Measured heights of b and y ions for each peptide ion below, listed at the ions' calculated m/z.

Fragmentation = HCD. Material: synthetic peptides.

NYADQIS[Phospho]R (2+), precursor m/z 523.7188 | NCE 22
175.12;50 "y1"
278.11;630 "b2"
292.13;30 "y4++"
342.12;70 "y2"
349.15;240 "b3"
385.17;10 "y6++"
455.20;30 "y3"
464.18;40 "b4"
583.26;50 "y4"
592.24;30 "b5"
698.29;390 "y5"
769.32;1000 "y6"
932.39;20 "y7"

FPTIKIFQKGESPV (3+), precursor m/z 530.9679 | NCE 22
215.14;364 "y2"
245.13;273 "b2"
673.89;1000 "y12++"
688.88;454 "b12++"
722.41;818 "y13++"

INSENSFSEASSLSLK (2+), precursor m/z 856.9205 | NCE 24
147.11;107 "y1"
228.13;512 "b2"
260.20;131 "y2"
315.17;202 "b3"
347.23;310 "y3"
444.21;131 "b4"
460.31;95 "y4"
547.34;179 "y5"
558.25;119 "b5"
634.38;322 "y6"
635.32;36 "y12++"
645.28;71 "b6"
699.84;24 "y13++"
705.41;345 "y7"
743.36;190 "y14++"
792.35;95 "b7"
800.38;179 "y15++"
834.46;310 "y8"
879.38;24 "b8"
921.49;1000 "y9"
1008.43;24 "b9"
1068.56;595 "y10"
1079.46;36 "b10"
1155.59;560 "y11"
1166.50;24 "b11"
1269.63;655 "y12"
1366.61;24 "b13"
1398.67;214 "y13"
1485.71;607 "y14"
1599.75;48 "y15"

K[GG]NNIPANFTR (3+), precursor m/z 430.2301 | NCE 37
175.12;390 "y1"
276.17;80 "y2"
353.19;30 "y6++"
357.19;220 "b2"
423.24;90 "y3"
471.23;420 "b3"
537.28;230 "y4"
584.32;70 "b4"
608.32;290 "y5"
705.37;1000 "y6"

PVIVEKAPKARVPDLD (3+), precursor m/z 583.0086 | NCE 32
134.04;80 "y1"
197.13;520 "b2"
247.13;40 "y2"
310.21;130 "b3"
369.23;20 "b7++"
409.28;20 "b4"
459.21;50 "y4"
505.79;170 "y9++"
538.32;50 "b5"
605.35;150 "y11++"
666.42;20 "b6"
669.87;180 "y12++"
719.41;350 "y13++"
737.46;30 "b7"
750.95;60 "b14++"
775.95;1000 "y14++"
785.42;90 "y7"
807.49;30 "b15++"
825.48;320 "y15++"
913.51;50 "y8"
1010.56;420 "y9"
1081.60;140 "y10"
1209.69;20 "y11"
1338.74;20 "y12"
1437.81;20 "y13"

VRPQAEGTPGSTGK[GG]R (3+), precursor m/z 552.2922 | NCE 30
175.12;20 "y1"
256.18;60 "b2"
276.67;20 "b5++"
331.68;20 "y5++"
341.19;40 "b6++"
369.70;60 "b7++"
408.72;1000 "y7++"
417.26;10 "y2"
420.22;110 "b8++"
459.24;20 "y8++"
474.28;80 "y3"
481.29;40 "b4"
552.33;60 "b5"
575.33;90 "y4"
662.36;120 "y5"
681.37;120 "b6"
719.38;270 "y6"
738.39;200 "b7"
816.43;520 "y7"
839.44;530 "b8"
974.50;20 "y9"
993.51;20 "b10"
1103.54;10 "y10"

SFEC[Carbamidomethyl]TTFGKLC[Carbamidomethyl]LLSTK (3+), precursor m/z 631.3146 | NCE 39
147.11;820 "y1"
235.11;970 "b2"
248.16;630 "y2"
335.19;1000 "y3"
364.15;140 "b3"
448.28;370 "y4"
481.79;110 "y8++"
510.30;180 "y9++"
561.36;310 "y5"
583.83;310 "y10++"
634.36;140 "y11++"
684.88;190 "y12++"
721.39;520 "y6"
764.90;120 "y13++"
834.48;590 "y7"
962.57;170 "y8"
1019.59;610 "y9"
1166.66;330 "y10"
1267.71;160 "y11"
1368.76;70 "y12"

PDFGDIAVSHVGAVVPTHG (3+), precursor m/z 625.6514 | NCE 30
213.09;560 "b2"
314.15;70 "y3"
360.16;120 "b3"
411.20;1000 "y4"
417.18;40 "b4"
487.26;100 "y10++"
510.27;200 "y5"
520.25;300 "b10++"
530.78;110 "y11++"
532.20;190 "b5"
569.78;90 "b11++"
580.31;50 "y12++"
598.29;80 "b12++"
609.34;90 "y6"
615.83;140 "y13++"
633.81;170 "b13++"
645.29;50 "b6"
672.38;110 "y14++"
680.37;50 "y7"
683.34;160 "b14++"
716.33;80 "b7"
729.89;70 "y15++"
732.88;100 "b15++"
737.39;490 "y8"
758.40;190 "y16++"
831.93;260 "y17++"
836.46;180 "y9"
889.45;260 "y18++"
902.43;90 "b9"
973.52;80 "y10"
1060.55;120 "y11"
1159.62;50 "y12"
1230.66;40 "y13"

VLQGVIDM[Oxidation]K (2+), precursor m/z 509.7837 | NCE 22
147.11;30 "y1"
213.16;740 "b2"
294.15;170 "y2"
341.22;360 "b3"
398.24;80 "b4"
403.71;1000 "y7++"
409.18;210 "y3"
460.25;310 "y8++"
497.31;110 "b5"
522.26;240 "y4"
610.39;30 "b6"
621.33;60 "y5"
678.35;570 "y6"
725.42;40 "b7"
806.41;470 "y7"
919.49;40 "y8"

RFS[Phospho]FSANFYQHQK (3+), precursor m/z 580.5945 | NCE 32
147.11;140 "y1"
206.62;20 "y3++"
270.65;20 "y4++"
275.17;220 "y2"
304.18;370 "b2"
352.18;160 "y5++"
353.14;40 "b5++"
412.23;560 "y3"
425.71;210 "y6++"
471.18;30 "b3"
482.74;150 "y7++"
518.25;60 "y8++"
519.22;50 "b8++"
540.29;430 "y4"
561.77;20 "y9++"
618.24;60 "b4"
635.30;30 "y10++"
703.35;1000 "y5"
705.28;210 "b5"
776.31;210 "b6"
850.42;520 "y6"
890.36;680 "b7"
964.46;300 "y7"
1035.50;60 "y8"
1037.42;170 "b8"
1200.49;20 "b9"
1328.55;40 "b10"

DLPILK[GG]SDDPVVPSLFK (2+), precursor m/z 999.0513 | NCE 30
147.11;30 "y1"
229.12;50 "b2"
294.18;110 "y2"
326.17;240 "b3"
407.27;40 "y3"
439.26;190 "b4"
494.30;30 "y4"
552.34;90 "b5"
591.35;1000 "y5"
690.42;100 "y6"
723.39;40 "y12++"
779.93;100 "y13++"
789.49;10 "y7"
794.48;60 "b6"
885.00;330 "y15++"
886.54;280 "y8"
941.54;10 "y16++"
996.54;10 "b8"
1001.57;50 "y9"
1111.56;30 "b9"
1116.59;60 "y10"
1203.63;230 "y11"
1307.68;10 "b11"
1406.75;50 "b12"
1445.76;100 "y12"
1558.85;50 "y13"

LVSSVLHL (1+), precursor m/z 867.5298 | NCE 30
213.16;90 "b2"
269.16;1000 "y2"
382.24;310 "y3"
387.22;140 "b4"
486.29;150 "b5"
599.38;90 "b6"
655.38;150 "y6"
736.44;300 "b7"
754.45;100 "y7"